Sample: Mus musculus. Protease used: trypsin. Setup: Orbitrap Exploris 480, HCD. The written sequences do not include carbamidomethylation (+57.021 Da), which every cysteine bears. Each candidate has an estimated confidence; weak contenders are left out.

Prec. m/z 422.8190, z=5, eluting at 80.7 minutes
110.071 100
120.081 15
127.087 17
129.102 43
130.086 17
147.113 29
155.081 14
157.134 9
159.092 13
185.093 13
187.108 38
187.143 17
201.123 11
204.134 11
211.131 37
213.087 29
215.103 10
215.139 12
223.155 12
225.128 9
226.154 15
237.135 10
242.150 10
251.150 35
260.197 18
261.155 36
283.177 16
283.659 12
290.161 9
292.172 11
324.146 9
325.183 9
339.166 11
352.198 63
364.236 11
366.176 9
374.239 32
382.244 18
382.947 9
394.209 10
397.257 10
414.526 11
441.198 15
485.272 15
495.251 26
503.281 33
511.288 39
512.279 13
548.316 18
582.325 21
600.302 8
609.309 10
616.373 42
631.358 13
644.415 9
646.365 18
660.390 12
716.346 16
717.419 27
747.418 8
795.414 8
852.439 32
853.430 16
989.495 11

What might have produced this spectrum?
GPKVEAPDVEVHGPDWHLK, probability 99%

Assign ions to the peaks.
110.07 Imm-H, 127.09 a2, 129.10 y1-H2O, 130.09 y1-NH3, 147.11 y1, 155.08 b2, 159.09 Imm-W, 260.20 y2, 283.18 b3, 283.66 y4-NH3++, 292.17 y4++, 364.24 b4-H2O, 366.18 internal EVH, 382.24 b4, 397.26 y3, 441.20 internal PDVE, 495.25 y8++, 511.29 b5, 582.33 b6, 600.30 y10-H2O++, 609.31 y10++, 795.41 y6, 852.44 y7, 989.50 y8
Likely also present: HLTPVTLELGGK (3+, m/z 422.25): 204.13 y2, 251.15 b2, 261.16 y3, 352.20 b3, 374.24 y4, 503.28 y5, 548.32 b5, 717.42 y7